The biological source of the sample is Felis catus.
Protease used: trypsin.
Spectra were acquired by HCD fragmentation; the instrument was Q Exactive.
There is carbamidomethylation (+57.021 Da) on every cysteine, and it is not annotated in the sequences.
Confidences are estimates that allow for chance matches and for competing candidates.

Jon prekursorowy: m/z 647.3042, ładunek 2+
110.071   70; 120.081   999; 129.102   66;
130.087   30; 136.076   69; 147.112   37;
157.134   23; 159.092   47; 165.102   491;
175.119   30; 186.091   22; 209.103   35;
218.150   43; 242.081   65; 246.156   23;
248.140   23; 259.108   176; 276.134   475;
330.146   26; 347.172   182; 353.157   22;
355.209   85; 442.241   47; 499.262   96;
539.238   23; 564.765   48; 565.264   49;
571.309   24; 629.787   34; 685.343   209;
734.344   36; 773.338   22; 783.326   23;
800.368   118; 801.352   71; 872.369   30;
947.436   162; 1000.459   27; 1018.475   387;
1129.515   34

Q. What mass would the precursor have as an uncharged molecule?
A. 1292.594 Da, where the mass equals 2 times (m/z − 1.00728).

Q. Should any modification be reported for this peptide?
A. No reportable modification.

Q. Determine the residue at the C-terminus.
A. Lysine, written K.

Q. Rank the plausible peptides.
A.
  FQAFDWGSHAK	99%

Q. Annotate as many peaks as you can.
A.
110.071,immonium H
120.081,immonium F
129.102,y1-H2O
130.087,y1-NH3
147.112,y1
159.092,immonium W
209.103,internal HA
218.150,y2
248.140,a2
259.108,b2-NH3
276.134,b2
330.146,b3-NH3
347.172,b3
353.157,internal GSHA
355.209,y3
442.241,y4
499.262,y5
564.765,y10-H2O²⁺
565.264,y10-H2O²⁺ isotope
685.343,y6
800.368,y7
947.436,y8
1000.459,y9-H2O
1018.475,y9
1129.515,y10-NH3

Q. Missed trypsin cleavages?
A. No.

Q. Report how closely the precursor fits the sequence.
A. Calculation gives m/z 647.3042, hence an error of 0.0 ppm.